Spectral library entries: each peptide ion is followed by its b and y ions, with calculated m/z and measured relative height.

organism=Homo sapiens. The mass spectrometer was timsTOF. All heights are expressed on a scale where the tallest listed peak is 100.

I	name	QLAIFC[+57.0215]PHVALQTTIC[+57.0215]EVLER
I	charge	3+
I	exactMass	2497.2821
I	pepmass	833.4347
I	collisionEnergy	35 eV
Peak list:
313.187=100 = b3
733.370=25 = b6
805.387=54 = y6
967.482=14 = b8
1019.519=53 = y8
1037.016=62 = y17++
1129.077=83 = y19++
1137.587=72 = b10

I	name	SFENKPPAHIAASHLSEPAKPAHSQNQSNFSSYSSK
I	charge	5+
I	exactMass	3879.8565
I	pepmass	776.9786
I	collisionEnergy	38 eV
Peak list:
321.177=61 = y3
460.211=69 = y8++
478.193=89 = b4
484.240=51 = y4
504.749=62 = b9++
606.288=35 = b5
658.304=58 = y6
675.844=47 = b13++
744.373=65 = b14++
800.853=26 = y14++
805.373=44 = y7
844.431=61 = b16++
871.431=81 = b8
884.898=62 = y16++
908.952=34 = b17++
919.416=19 = y8
984.464=70 = y18++
992.997=17 = b19++
1006.448=56 = y9
1008.490=58 = b9
1032.990=87 = y19++
1141.028=100 = y21++
1248.549=21 = y11
1345.134=54 = y25++

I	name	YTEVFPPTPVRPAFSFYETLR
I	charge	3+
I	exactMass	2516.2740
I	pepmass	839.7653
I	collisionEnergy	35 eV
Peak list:
265.118=40 = b2
394.161=72 = b3
493.229=50 = b4
531.766=48 = y8++
640.298=13 = b5
728.385=18 = b13++
737.350=51 = b6
791.922=39 = y13++
834.403=54 = b7
842.446=58 = y14++
890.973=37 = y15++
918.970=47 = b16++
939.499=87 = y16++
1000.501=14 = b17++
1013.033=57 = y17++
1062.568=30 = y18++
1115.546=100 = b19++
1131.572=31 = b10
1177.613=33 = y20++

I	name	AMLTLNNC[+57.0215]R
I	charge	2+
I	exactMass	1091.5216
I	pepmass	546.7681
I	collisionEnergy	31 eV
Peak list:
316.169=42 = b3
449.193=36 = y3
563.235=100 = y4
676.320=57 = y5
777.367=52 = y6
890.451=17 = y7

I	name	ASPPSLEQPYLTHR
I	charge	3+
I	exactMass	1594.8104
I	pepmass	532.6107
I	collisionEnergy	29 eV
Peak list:
312.178=56 = y2
393.716=66 = y6++
413.226=34 = y3
526.310=33 = y4
670.852=100 = y11++
682.341=43 = b7
689.373=54 = y5
719.378=88 = y12++
786.426=49 = y6
914.484=17 = y7
1043.527=14 = y8

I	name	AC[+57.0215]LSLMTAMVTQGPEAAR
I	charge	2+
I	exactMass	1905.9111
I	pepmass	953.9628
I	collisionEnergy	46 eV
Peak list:
246.156=100 = y2
543.289=38 = y5
600.310=88 = y6
728.369=34 = y7
777.363=38 = b7
829.416=80 = y8
848.400=38 = b8
928.485=85 = y9
1059.525=80 = y10
1078.509=45 = b10
1130.562=88 = y11
1231.610=32 = y12
1307.616=29 = b12
1475.734=17 = y14
1562.766=57 = y15